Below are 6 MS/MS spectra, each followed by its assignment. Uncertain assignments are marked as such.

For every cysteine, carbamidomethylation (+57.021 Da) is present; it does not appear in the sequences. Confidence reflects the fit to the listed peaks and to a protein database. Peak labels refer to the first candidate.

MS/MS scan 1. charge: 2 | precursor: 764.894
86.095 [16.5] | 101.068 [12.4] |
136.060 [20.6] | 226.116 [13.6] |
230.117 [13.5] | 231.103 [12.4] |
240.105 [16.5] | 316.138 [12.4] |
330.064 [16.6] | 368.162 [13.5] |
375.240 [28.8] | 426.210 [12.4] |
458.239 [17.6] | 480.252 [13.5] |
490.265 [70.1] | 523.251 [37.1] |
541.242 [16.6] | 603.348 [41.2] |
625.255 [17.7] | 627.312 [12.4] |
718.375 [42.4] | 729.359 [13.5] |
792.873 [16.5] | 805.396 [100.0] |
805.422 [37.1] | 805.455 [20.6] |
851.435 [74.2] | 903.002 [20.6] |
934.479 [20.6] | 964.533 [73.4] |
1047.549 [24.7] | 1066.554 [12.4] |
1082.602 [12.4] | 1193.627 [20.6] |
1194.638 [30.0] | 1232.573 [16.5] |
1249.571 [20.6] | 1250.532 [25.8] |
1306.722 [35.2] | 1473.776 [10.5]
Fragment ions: 86.095 = L/I immonium
Best candidate: PVPDPLTRDEFSR - 0.25
Precursor neutral mass: 1527.773 Da

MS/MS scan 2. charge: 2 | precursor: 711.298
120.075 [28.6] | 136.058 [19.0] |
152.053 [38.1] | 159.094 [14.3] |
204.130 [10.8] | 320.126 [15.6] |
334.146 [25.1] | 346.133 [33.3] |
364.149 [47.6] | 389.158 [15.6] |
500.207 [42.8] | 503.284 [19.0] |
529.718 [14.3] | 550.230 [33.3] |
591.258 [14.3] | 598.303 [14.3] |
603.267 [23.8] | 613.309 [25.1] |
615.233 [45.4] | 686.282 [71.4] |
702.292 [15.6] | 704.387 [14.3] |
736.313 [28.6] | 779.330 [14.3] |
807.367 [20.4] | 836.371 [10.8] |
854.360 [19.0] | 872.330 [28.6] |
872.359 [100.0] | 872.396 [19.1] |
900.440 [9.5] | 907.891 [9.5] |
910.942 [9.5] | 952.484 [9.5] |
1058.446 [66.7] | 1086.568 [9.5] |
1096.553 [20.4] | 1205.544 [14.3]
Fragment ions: no ion series assigned
Best candidate: not identified
Precursor neutral mass: 1420.581 Da

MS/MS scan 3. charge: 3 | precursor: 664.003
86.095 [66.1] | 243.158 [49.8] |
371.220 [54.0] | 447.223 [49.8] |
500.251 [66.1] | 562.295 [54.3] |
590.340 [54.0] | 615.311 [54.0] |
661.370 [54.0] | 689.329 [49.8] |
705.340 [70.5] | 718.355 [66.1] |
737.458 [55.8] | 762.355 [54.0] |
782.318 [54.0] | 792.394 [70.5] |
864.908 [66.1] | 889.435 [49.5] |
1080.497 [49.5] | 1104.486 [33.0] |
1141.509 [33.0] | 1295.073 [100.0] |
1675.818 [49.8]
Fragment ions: no ion series assigned
Best candidate: no confident match
Precursor neutral mass: 1988.987 Da

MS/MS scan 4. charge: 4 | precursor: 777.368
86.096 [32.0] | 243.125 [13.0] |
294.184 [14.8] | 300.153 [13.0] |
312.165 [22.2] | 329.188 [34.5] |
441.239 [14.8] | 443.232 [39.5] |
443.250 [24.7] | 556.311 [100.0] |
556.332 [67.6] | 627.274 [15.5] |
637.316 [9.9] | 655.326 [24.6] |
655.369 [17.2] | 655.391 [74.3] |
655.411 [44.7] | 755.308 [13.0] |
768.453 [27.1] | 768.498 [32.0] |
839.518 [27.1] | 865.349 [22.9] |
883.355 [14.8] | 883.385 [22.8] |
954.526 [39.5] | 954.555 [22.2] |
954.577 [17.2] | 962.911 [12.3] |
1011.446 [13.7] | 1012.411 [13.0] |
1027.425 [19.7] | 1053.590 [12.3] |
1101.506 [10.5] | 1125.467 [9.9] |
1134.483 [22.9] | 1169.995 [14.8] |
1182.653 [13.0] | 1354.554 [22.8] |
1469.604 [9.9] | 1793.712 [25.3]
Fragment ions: no ion series assigned
Best candidate: no reliable match
Precursor neutral mass: 3105.443 Da

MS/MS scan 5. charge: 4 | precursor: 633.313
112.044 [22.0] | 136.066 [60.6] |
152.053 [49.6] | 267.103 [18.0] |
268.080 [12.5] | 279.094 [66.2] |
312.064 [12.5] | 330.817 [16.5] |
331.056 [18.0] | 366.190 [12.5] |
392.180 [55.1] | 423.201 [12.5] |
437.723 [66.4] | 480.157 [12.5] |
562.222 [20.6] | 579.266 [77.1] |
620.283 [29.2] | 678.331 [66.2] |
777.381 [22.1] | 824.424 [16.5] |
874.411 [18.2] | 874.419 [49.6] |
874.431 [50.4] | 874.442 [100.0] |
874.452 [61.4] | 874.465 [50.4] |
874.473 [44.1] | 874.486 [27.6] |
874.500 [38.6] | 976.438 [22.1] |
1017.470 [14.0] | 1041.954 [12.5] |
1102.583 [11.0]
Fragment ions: no ion series assigned
Best candidate: unknown
Precursor neutral mass: 2529.223 Da

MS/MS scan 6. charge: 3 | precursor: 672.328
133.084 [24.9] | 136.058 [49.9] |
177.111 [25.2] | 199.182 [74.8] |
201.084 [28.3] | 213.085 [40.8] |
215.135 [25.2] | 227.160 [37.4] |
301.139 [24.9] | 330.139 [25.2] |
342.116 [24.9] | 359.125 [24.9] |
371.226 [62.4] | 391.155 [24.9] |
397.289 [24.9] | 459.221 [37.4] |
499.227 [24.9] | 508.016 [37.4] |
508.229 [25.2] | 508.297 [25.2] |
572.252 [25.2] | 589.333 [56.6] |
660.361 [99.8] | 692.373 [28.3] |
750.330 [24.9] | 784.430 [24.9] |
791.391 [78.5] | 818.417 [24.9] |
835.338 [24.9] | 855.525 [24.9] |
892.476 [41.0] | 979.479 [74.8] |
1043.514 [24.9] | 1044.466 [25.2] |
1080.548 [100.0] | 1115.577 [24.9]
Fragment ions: no ion series assigned
Best candidate: not identified
Precursor neutral mass: 2013.962 Da

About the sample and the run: Organism(s): Escherichia coli. Digestion was done with trypsin. Analysis was carried out on TripleTOF 5600.